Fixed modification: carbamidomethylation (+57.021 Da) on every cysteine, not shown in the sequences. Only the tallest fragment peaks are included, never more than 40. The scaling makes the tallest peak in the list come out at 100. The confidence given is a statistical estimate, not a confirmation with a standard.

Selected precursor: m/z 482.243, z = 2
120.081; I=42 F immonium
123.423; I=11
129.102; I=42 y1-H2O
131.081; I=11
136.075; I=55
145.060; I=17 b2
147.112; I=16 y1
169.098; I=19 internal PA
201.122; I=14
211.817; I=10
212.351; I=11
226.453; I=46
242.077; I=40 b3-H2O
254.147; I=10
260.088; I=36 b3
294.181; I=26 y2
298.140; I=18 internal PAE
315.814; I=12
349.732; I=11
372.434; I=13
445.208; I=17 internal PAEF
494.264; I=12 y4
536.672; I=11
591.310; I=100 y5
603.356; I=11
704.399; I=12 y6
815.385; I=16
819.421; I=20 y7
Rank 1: GSDLPAEFK [99%]
Matched intensity: 64%
Bonds covered: 6 of 8
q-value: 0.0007
Neutral mass: 962.471 Da

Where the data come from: Recorded for this sample: organism: Mycobacterium smegmatis; material: cell lysate immunoprecipitate; treatment: anti-FLAG pull-down; time: 12 h growth. Protein cleavage by trypsin. MS/MS on orbitrap, fragmentation by HCD.